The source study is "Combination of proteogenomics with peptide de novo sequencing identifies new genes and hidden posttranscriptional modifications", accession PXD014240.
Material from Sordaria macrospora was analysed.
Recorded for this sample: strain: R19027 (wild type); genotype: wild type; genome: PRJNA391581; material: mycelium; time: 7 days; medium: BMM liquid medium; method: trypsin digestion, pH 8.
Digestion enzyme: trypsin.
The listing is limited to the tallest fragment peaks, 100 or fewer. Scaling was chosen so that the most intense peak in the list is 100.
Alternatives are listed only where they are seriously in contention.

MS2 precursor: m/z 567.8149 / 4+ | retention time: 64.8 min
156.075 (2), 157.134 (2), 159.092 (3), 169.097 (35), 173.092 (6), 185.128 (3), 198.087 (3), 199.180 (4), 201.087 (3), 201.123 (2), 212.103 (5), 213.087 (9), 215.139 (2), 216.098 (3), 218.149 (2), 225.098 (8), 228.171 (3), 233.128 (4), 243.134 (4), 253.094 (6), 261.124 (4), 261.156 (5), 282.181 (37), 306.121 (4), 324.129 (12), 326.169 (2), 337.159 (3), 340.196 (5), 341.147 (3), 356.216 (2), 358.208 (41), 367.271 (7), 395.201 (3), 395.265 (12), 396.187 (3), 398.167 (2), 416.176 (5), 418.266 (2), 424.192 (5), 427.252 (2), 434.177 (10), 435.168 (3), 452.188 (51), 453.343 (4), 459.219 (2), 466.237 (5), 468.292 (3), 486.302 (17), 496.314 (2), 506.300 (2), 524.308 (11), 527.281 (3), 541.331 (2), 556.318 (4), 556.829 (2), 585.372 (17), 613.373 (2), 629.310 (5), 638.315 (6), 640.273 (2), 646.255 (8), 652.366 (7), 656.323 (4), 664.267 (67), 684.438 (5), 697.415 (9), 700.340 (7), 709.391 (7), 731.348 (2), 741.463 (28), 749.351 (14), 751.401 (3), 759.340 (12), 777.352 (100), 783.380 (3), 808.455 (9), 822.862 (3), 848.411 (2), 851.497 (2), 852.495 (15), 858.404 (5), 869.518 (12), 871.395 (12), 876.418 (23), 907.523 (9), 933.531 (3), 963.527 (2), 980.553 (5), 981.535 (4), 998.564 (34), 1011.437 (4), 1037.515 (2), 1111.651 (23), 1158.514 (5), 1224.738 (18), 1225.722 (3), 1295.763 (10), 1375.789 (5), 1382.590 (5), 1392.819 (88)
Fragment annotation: {"y2": 261.156, "y3": 358.208, "y4": 486.302, "y5": 585.372, "y6": 684.438, "y7": 741.463, "y8": 869.518, "y9": 998.564, "y10": 1111.651, "y11": 1224.738, "y12": 1295.763, "y13": 1392.819, "b2": 253.094, "b3": 324.129, "b4": 452.188, "b6": 664.267, "b7": 777.352, "b8": 876.418, "y3-H2O": 340.196, "y4-H2O": 468.292, "y8-NH3": 852.495, "y9-H2O": 980.553, "y9-NH3": 981.535, "y13-NH3": 1375.789, "y16-H2O 2+": 851.497, "b3-H2O": 306.121, "b4-H2O": 434.177, "b4-NH3": 435.168, "b6-H2O": 646.255, "b7-H2O": 759.340, "b8-H2O": 858.404, "a2": 225.098, "a4": 424.192, "int. AL-CO": 157.134, "int. PA": 169.097, "int. AL": 185.128, "int. PN": 212.103, "int. PD": 213.087, "int. LE-CO": 215.139, "int. VK": 228.171, "int. LE": 243.134, "int. PAL": 282.181, "int. PDI": 326.169, "int. HAQ": 337.159, "int. QPD": 341.147, "int. LLE": 356.216, "int. PALL": 395.265, "int. ALLE": 427.252, "int. PALLE": 524.308, "int. PALLEQ": 652.366}
Shortlist:
1. N[+0.9840]HAQPDIVPALLEQGVVKPNK - 0.98
PTMs: deamidation on N1
Theoretical neutral mass: 2267.2274 Da
Backbone bonds with an ion: 17 of 20
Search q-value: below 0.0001
Source protein: Enoyl reductase (ER) domain-containing protein (SMACR_00250, A0A8S9A423)
Location: 356-376